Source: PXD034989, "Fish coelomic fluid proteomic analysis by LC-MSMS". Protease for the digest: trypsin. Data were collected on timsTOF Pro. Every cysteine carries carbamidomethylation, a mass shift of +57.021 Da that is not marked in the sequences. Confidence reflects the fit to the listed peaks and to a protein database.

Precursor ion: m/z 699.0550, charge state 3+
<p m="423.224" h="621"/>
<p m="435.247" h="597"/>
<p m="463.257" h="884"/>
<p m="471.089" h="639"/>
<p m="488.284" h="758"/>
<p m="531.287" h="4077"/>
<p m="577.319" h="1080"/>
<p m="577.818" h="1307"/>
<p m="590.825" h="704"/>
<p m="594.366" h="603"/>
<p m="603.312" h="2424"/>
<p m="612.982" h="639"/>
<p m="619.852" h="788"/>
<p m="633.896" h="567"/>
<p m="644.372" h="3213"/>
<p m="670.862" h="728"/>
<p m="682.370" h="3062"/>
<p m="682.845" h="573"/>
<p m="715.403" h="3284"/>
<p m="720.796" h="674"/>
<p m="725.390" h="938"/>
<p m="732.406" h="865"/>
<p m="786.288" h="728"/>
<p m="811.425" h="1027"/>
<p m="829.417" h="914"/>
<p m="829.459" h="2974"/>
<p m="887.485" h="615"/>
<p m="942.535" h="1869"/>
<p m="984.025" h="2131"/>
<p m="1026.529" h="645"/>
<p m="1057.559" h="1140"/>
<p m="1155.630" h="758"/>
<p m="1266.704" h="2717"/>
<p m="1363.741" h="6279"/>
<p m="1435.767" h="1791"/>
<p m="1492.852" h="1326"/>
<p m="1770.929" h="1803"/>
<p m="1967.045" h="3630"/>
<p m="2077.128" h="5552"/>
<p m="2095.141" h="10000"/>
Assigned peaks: internal PPLD = 423.224; b8 2+ = 463.257; b4 = 488.284; y5 = 531.287; b10 2+ = 577.319; b10 2+ isotope = 577.818; b5 = 603.312; y6 = 644.372; b12-NH3 2+ = 682.370; y7 = 715.403; b7-NH3 = 811.425; y8 = 829.459; y9 = 942.535; y18 2+ = 984.025; y10 = 1057.559; b11 = 1266.704; b12-NH3 = 1363.741; y14 = 1492.852; y16 = 1770.929; y18 = 1967.045; precursor = 2095.141
Possible sequences: {"KPVYDKPPLDLNALGELGR": "very strong"}
Modifications: none
Explained intensity: 74%
Backbone bonds with an ion: 11 of 18
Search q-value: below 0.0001
Neutral mass: 2094.143 Da
Residues whose order the peaks leave open: P2-V3, K6-P8, G15-R19